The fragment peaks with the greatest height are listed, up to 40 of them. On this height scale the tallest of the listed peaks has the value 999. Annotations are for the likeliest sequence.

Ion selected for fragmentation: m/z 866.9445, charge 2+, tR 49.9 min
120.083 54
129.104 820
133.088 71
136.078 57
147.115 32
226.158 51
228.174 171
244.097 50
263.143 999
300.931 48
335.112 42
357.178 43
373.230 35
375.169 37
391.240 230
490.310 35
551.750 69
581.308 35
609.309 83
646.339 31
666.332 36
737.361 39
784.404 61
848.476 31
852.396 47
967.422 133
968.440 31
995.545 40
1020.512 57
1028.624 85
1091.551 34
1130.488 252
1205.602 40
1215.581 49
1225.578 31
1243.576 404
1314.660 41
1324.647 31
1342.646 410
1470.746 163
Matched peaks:
263.143 y2 +PF
391.240 y3 +K
490.310 y4 +V
609.309 b6
666.332 b7 +G
737.361 b8 +A
852.396 b9 +D
967.422 b10 +D
1130.488 b11 +Y
1243.576 b12 +I
1342.646 b13 +V
1470.746 b14 +K
784.404 b15++ +P
373.230 y3-H2O
1225.578 b12-H2O
1324.647 b13-H2O
1215.581 a12
226.158 int KP
228.174 int VK
244.097 int GAD
120.083 Imm-F
136.078 Imm-Y
Possible peptides: {"VSGLDHGADDYIVKPF": "99%"}
Molecular formula: C79H117N19O25
Error: +15.9 ppm
Intensity explained: 68%
Bonds covered: 10 of 15
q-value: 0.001
Precursor neutral mass: 1731.874 Da

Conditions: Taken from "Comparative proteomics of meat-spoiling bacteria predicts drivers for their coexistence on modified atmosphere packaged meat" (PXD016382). The peptides result from digestion with trypsin. Spectra were acquired by HCD fragmentation; the instrument was Q Exactive HF-X.